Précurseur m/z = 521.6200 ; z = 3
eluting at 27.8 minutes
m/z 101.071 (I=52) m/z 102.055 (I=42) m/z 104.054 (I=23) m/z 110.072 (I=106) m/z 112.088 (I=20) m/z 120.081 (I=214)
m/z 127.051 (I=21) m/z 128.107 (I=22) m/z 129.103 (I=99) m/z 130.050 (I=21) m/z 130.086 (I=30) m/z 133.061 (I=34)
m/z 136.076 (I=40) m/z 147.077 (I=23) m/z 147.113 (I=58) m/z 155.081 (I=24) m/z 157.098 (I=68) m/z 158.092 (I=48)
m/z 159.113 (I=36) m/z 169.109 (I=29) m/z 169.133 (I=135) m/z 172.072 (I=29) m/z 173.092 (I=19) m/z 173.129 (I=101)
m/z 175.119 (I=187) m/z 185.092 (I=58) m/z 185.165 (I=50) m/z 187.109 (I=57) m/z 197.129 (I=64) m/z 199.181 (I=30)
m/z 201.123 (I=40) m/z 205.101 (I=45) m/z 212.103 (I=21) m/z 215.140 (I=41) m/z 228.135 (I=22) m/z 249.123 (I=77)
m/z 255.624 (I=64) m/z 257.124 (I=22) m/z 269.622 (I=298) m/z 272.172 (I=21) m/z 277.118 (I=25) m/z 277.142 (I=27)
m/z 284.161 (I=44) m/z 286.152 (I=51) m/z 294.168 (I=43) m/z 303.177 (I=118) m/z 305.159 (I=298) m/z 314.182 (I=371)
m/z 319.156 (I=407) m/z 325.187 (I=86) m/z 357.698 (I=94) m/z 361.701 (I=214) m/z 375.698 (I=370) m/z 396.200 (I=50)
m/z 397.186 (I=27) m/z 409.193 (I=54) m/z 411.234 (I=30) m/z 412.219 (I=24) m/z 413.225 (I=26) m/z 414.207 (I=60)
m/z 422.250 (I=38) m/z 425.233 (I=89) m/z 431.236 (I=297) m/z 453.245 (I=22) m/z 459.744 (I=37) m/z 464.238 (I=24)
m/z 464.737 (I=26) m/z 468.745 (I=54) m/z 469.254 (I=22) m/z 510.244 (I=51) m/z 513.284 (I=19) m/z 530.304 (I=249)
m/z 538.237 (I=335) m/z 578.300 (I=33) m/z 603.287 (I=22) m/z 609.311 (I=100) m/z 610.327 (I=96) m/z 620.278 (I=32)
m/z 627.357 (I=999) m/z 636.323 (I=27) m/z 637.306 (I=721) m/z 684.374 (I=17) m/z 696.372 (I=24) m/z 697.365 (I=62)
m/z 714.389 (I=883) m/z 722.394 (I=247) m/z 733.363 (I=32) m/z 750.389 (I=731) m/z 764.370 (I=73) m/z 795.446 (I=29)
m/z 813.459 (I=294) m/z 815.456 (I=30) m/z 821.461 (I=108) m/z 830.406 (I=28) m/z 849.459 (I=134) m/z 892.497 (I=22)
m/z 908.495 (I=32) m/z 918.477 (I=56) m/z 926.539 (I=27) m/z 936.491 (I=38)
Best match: HRDEVLVSPVQQR (99%)
Formula: C66H111N23O21; Calculated monoisotopic mass: 1561.8325 Da; Error: +3.6 ppm; Cleavages seen: 11 of 12; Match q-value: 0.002; Source protein: Boundary element associated factor (BEAF-32, Q94513); Protein positions: 57-69
Annotation: 101.071 imm. Q; 102.055 imm. E; 110.072 imm. H; 112.088 imm. R-NH3; 157.098 SP-CO internal; 158.092 y1-NH3; 159.113 VS-CO internal; 169.133 PV-CO internal; 175.119 y1; 185.092 SP internal; 187.109 VS internal; 197.129 PV internal; 205.101 b3^2; 228.135 VQ internal; 257.124 QQ internal; 269.622 b4^2; 277.142 b2-NH3; 284.161 VSP internal; 286.152 y2-NH3; 294.168 b2; 303.177 y2; 314.182 y5^2; 319.156 b5^2; 325.187 PVQ internal; 357.698 y6^2; 375.698 b6^2; 409.193 b3; 412.219 SPVQ internal; 413.225 y3-H2O; 414.207 y3-NH3; 425.233 b7^2; 431.236 y3; 453.245 PVQQ internal; 459.744 b8-H2O^2; 468.745 b8^2; 510.244 a4; 530.304 y4; 538.237 b4; 609.311 a5; 610.327 y5-NH3; 620.278 b5-NH3; 627.357 y5; 637.306 b5; 696.372 y6-H2O; 697.365 y6-NH3; 714.389 y6; 722.394 a6; 733.363 b6-NH3; 750.389 b6; 795.446 y7-H2O; 813.459 y7; 821.461 a7; 849.459 b7; 908.495 a8; 918.477 b8-H2O; 926.539 y8; 936.491 b8

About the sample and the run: Source species: Drosophila melanogaster. The sample: strain: w1118; material: ovary; genotype: wild type (control); time: 3-5 days old; treatment: Nxf3 immunoprecipitation; extract: anti-Nxf3 immunoprecipitate, on-bead trypsin digest. Protein cleavage by trypsin. Peptides were fragmented with HCD and the spectra were recorded on Q Exactive HF.